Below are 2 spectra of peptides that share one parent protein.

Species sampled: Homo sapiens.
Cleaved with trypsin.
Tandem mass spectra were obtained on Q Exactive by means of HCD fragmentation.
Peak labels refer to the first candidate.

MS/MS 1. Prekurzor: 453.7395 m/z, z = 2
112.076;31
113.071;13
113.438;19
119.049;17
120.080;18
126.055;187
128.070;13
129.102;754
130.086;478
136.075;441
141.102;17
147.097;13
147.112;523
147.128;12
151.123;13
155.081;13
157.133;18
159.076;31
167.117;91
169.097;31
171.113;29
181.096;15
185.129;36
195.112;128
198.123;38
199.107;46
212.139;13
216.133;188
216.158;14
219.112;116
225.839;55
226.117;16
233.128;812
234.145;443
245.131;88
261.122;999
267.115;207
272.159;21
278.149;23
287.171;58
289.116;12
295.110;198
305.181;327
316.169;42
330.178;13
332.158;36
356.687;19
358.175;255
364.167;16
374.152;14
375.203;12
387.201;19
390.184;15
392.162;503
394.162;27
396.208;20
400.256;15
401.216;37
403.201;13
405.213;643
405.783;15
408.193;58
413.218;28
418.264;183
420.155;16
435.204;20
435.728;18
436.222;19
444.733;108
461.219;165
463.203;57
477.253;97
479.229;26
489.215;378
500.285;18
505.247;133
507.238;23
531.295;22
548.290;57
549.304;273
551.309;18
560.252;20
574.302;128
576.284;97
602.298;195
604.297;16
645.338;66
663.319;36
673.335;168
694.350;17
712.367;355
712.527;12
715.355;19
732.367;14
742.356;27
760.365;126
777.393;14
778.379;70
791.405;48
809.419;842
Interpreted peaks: y1-H2O = 129.102, y1-NH3 = 130.086, Imm-Y = 136.075, y1 = 147.112, internal IA-CO = 157.133, internal AS = 159.076, a2 = 167.117, internal IA = 185.129, b2 = 195.112, y2-H2O = 216.133, internal PY-CO = 233.128, y2 = 234.145, internal MI = 245.131, internal PY = 261.122, internal YM-CO = 267.115, internal IAS = 272.159, y3-H2O = 287.171, internal YM = 295.110, y3 = 305.181, internal MIA = 316.169, a3 = 330.178, y6(2+) = 356.687, b3 = 358.175, internal PYM = 392.162, y7-H2O(2+) = 396.208, y4-H2O = 400.256, internal MIAS = 403.201, y7(2+) = 405.213, internal YMI = 408.193, y4 = 418.264, p-H2O(2+) = 444.733, a4 = 461.219, internal YMIA = 479.229, b4 = 489.215, internal PYMI = 505.247, y5-H2O = 531.295, y5 = 549.304, a5 = 574.302, internal PYMIA = 576.284, b5 = 602.298, a6 = 645.338, internal PYMIAS = 663.319, b6 = 673.335, y6-H2O = 694.350, y6 = 712.367, a7 = 732.367, b7-H2O = 742.356, b7 = 760.365, y7-H2O = 791.405, y7 = 809.419
Assignment: PPYMIASK (99%)

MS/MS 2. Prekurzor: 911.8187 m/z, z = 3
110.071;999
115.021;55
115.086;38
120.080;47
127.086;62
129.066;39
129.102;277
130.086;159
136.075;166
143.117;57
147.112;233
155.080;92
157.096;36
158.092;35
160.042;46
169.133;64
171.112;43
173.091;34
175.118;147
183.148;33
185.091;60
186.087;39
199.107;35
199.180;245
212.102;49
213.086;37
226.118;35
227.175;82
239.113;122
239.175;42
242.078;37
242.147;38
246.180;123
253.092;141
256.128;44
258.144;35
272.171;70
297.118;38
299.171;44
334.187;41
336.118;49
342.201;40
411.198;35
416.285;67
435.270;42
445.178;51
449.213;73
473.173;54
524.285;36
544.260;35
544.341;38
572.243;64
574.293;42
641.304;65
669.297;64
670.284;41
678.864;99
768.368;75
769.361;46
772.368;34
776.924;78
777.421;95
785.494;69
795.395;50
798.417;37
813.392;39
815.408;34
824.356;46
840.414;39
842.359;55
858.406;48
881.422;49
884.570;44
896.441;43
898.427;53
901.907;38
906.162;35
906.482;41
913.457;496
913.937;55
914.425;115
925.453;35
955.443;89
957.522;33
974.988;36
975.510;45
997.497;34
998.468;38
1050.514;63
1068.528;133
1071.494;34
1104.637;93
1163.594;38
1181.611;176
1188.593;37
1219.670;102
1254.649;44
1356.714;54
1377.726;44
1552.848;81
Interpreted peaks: Imm-H = 110.071, internal GA = 129.066, y1-H2O = 129.102, y1-NH3 = 130.086, Imm-Y = 136.075, internal GI-CO = 143.117, y1 = 147.112, internal AT-H2O = 155.080, internal QG-CO = 158.092, internal GI = 171.112, internal AT = 173.091, internal QG = 186.087, a2 = 199.180, b2 = 227.175, internal TH = 239.113, internal LQ = 242.147, y2 = 246.180, internal HD = 253.092, internal QGI = 299.171, internal PVH = 334.187, internal DGY = 336.118, b3 = 342.201, internal ATHT = 411.198, y4 = 416.285, internal PVHD = 449.213, internal HDGY = 473.173, y5 = 544.341, internal PVHDGY = 669.297, y12(2+) = 678.864, y14(2+) = 776.924, y14(2+) M+1 = 777.421, b8 = 795.395, b16(2+) = 815.408, b9 = 896.441, b18(2+) = 925.453, b19(2+) = 974.988, b10 = 997.497, b11-H2O = 1050.514, b11 = 1068.528, y10 = 1104.637, b12-H2O = 1163.594, b12 = 1181.611, y11 = 1219.670, y12 = 1356.714, b14 = 1377.726, y14 = 1552.848
Assignment: ILDSGATHTTAIPVHDGYVLQQGIVK (99%)

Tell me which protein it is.
Actin-like protein 6A (ACTL6A, O96019).

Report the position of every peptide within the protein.
ILDSGATHTTAIPVHDGYVLQQGIVK (169-194), PPYMIASK (219-226).

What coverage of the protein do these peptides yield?
Coverage: 34 of 429 residues, 8%.